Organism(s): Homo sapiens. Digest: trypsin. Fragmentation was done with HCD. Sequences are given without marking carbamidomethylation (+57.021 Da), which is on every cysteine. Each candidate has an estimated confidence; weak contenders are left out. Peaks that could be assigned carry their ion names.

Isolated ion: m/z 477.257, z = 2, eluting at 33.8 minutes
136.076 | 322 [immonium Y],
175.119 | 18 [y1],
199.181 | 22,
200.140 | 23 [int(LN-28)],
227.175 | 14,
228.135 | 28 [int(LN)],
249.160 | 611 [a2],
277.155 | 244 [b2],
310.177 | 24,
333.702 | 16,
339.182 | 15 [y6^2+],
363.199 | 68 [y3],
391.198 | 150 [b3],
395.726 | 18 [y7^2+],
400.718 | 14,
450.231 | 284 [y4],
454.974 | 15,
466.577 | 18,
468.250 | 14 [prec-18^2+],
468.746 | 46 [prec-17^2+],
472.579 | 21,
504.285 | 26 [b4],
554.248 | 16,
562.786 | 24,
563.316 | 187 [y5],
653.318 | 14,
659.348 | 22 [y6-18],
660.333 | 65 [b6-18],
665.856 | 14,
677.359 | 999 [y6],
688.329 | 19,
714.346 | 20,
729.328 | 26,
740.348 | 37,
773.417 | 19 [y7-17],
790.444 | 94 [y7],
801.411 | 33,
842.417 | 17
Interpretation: YLNLSSTR (prob. 99%)
Modifications: none | Monoisotopic mass: 952.4978 Da | Matched intensity: 90% | Bonds covered: 6 of 7 | From protein: Toll-like receptor 2 (TLR2, O60603) | Residues: 440-447